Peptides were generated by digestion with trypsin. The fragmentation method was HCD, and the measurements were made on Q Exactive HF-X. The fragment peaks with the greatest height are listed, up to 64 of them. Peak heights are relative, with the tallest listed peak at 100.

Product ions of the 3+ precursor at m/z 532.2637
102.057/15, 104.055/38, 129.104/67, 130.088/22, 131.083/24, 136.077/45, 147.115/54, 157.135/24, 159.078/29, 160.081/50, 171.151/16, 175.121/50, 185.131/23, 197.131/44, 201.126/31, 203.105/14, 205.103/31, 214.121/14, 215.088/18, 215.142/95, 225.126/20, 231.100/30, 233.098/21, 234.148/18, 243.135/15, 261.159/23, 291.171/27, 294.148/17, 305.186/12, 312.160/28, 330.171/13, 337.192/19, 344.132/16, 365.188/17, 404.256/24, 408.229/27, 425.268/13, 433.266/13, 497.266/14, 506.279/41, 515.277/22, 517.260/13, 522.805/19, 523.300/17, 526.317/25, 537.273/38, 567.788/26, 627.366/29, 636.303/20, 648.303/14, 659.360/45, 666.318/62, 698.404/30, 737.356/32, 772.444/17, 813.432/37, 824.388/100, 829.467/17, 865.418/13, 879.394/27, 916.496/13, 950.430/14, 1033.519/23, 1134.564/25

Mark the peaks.
102.057  immonium E
104.055  immonium M
136.077  immonium Y
175.121  y1
205.103  a2
215.088  b2-18
233.098  b2
312.160  int TEV-18
330.171  int TEV
344.132  b3-18
425.268  y3
517.260  y9^2
526.317  y4
567.788  y10^2
627.366  y5
698.404  y6
813.432  y7
1033.519  y9
1134.564  y10

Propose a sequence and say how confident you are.
1. MTEVTGYDATTIHR | firm, 99%